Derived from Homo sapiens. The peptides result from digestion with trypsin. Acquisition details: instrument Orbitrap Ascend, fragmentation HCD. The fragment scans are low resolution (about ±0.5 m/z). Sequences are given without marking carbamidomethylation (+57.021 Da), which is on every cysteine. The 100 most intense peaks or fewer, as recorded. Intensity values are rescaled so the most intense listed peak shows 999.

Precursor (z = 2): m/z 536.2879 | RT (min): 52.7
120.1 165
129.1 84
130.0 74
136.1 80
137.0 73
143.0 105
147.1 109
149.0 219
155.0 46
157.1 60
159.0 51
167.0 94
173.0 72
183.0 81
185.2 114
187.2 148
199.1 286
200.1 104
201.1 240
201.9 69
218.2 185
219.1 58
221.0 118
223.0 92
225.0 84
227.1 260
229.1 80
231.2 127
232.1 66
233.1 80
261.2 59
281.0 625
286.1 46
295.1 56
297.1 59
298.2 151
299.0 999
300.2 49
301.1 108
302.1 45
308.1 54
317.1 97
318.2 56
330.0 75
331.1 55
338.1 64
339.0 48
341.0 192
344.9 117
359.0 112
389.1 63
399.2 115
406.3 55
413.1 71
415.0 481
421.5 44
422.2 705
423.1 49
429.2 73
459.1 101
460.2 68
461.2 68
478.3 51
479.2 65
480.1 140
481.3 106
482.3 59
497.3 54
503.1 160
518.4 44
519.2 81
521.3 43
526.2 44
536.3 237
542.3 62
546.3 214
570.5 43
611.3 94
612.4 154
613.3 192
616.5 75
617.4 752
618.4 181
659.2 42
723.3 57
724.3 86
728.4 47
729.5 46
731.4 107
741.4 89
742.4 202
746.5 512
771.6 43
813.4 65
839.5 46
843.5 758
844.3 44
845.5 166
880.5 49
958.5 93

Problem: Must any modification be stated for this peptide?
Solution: Yes (a heavy SILAC label on R9).

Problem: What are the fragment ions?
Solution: 120.1: immonium F | 185.2: y1 | 201.1: a2 | 229.1: b2 | 298.2: a3 | 399.2: y3 | 422.2: y7++ | 526.2: b5 | 546.3: y4 | 617.4: y5 | 618.4: y5 13C | 728.4: y6-H2O | 746.5: y6 | 843.5: y7 | 958.5: y8

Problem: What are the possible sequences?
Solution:
* IDPEAFITR[Label:13C(6)15N(4)] (99%)